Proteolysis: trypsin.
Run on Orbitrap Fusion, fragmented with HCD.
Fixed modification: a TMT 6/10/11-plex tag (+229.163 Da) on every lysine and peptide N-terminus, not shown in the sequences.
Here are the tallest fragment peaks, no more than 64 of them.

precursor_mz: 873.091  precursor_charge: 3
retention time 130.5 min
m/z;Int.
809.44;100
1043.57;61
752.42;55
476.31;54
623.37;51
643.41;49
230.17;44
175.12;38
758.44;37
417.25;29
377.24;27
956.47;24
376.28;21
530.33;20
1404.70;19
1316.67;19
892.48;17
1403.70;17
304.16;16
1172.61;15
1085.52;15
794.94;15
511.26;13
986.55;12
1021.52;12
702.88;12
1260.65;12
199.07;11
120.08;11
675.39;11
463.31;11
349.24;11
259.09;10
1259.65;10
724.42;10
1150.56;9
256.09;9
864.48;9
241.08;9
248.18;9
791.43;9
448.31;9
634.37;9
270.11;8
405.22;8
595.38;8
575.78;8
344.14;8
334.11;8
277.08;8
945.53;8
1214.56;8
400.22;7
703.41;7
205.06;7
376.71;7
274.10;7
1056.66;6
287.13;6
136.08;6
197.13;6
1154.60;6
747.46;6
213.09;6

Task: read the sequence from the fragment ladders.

The neutral mass is 2616.251 Da for the 3+ precursor at m/z 873.091.

Take water plus a proton (19.018) as the start and read the y series from the C-terminus:
y1 175.12: +156.10 = R
y2 304.16: +129.04 = E
y3 417.25: +113.09 = L/I
y4 530.33: +113.08 = L/I
y5 643.41: +113.08 = L/I
y6 758.44: +115.03 = D
y8 986.55: +228.11 = possibly D + L/I, or E + V, or M + P (order not shown)
y9 1043.57: +57.02 = G
y10 1172.61: +129.04 = E
y11 1259.65: +87.04 = S
y12 1316.67: +57.02 = G
y13 1403.70: +87.03 = S
Delta (MH+ - last y): 1213.56 = a stretch that the mass alone does not identify

b fragments, read from the N-terminus, starting with one proton (1.007):
b1 377.24: +376.23 = F with the terminal +229.16
b2 476.31: +99.07 = V
b3 623.37: +147.06 = F
b4 752.42: +129.05 = E
b5 809.44: +57.02 = G
b6 956.47: +147.03 = M(+15.99)
b7 1085.52: +129.05 = E
b8 1214.56: +129.04 = E

That gives FVFEGM[Oxidation]EESGSEG[228.11]DLLLER; these steps do not settle the rest. Leu and Ile weigh the same, so both are written L.

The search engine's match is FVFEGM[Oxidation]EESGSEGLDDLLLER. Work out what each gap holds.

228.11 Da is LD, whose residues add up to 228.111.
Whole peptide: calculated 2616.247 Da, measured 2616.251.

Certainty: confident, 99%
Ions assigned: 120.08 immonium F | 175.12 y1+ | 205.06 internal-GM[Oxidation] | 230.17 intact tag | 241.08 internal-EE-H2O | 256.09 internal-ESG-H2O | 259.09 internal-EE | 274.10 internal-ESG | 277.08 internal-M[Oxidation]E | 287.13 y2-NH3+ | 304.16 y2+ | 334.11 internal-EGM[Oxidation] | 344.14 internal-LDD | 349.24 a1+ | 377.24 b1+ | 400.22 y3-NH3+ | 417.25 y3+ | 448.31 a2+ | 476.31 b2+ | 530.33 y4+ | 595.38 a3+ | 623.37 b3+ | 643.41 y5+ | 724.42 a4+ | 752.42 b4+ | 758.44 y6+ | 791.43 b5-H2O+ | 809.44 b5+ | 892.48 b6-CH4SO+ | 956.47 b6+ | 986.55 y8+ | 1021.52 b7-CH4SO+ | 1043.57 y9+ | 1085.52 b7+ | 1150.56 b8-CH4SO+ | 1154.60 y10-H2O+ | 1172.61 y10+ | 1214.56 b8+ | 1259.65 y11+ | 1260.65 y11+ iso1 | 1316.67 y12+ | 1403.70 y13+ | 1404.70 y13+ iso1